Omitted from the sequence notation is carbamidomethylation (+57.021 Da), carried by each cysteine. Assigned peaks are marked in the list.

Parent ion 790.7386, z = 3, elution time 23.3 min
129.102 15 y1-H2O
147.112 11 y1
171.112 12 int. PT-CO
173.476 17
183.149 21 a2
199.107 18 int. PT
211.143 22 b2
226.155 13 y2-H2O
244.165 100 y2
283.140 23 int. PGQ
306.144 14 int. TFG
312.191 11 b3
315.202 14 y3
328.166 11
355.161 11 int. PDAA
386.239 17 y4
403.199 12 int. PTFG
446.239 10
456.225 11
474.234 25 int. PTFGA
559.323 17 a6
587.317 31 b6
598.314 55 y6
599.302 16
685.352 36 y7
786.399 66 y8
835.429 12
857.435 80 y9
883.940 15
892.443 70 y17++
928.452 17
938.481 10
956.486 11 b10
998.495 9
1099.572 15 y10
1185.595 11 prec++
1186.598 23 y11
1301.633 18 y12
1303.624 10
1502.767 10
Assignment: LPTFGAPGQSLDSK(gg)ATSPDAAPK [confident]
Explained intensity: 84% | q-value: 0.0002 | Taxon: Mus musculus | Observed mass: 2369.194 Da | Stretches of unproven order: L1-P2, F4-A6, P7-S10, P18-D19

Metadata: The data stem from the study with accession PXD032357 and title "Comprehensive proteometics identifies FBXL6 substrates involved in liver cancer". Organism(s): Mus musculus. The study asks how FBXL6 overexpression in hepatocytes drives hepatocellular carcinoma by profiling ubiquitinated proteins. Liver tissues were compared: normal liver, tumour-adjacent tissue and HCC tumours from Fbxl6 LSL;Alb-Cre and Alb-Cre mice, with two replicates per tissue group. Conditions of this sample: material: liver tissue; health: hepatocellular carcinoma. The proteins were cleaved with trypsin. Note that the data were acquired on Orbitrap Fusion with HCD fragmentation.